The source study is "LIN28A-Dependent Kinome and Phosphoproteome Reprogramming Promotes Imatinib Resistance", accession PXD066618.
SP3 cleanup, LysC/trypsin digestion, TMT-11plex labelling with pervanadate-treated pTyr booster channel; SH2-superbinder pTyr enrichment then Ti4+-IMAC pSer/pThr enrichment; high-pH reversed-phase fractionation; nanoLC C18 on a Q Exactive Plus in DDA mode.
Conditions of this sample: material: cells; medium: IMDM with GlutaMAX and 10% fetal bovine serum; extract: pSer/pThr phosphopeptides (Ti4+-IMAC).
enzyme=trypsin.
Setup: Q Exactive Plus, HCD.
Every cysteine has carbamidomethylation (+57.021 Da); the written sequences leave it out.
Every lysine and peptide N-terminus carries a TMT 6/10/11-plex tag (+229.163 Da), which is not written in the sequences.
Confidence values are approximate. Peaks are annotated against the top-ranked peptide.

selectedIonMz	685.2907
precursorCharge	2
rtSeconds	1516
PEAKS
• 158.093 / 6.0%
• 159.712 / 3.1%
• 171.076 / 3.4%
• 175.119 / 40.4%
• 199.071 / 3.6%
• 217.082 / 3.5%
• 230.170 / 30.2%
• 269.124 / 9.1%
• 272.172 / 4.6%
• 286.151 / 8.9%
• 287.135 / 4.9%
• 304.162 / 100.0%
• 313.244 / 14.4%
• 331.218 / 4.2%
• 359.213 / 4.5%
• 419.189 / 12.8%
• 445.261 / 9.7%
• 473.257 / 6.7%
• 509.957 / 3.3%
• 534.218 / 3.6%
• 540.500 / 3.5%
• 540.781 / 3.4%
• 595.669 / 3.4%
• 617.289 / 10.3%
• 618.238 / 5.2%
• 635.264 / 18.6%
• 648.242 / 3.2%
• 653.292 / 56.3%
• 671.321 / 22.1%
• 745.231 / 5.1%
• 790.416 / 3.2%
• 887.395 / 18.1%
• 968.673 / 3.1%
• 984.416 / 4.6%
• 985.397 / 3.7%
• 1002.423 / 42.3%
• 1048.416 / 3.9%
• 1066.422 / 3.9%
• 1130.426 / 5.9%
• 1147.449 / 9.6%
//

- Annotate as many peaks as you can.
  175.119 [y1 +R], 304.162 [y2 +E], 419.189 [y3 +D], 534.218 [y4 +D], 635.264 [y5 +T], 359.213 [b1 +E], 473.257 [b2 +N], 1066.422 [b7], 158.093 [y1-NH3], 286.151 [y2-H2O], 287.135 [y2-NH3], 618.238 [y5-NH3], 671.321 [b4-CH4SO], 887.395 [b6-CH4SO], 1002.423 [b7-CH4SO], 1048.416 [b7-H2O], 331.218 [a1], 445.261 [a2], 653.292 [prec-CH4SO++], 199.071 [int. DT-H2O], 217.082 [int. DT], 230.170 [intact tag]

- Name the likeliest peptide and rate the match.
  ENM[+15.9949]DTDDER, 0.99

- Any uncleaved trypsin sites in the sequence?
  No.

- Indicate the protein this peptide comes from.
  60S ribosomal export protein NMD3 (NMD3, Q96D46), residues 429 to 437.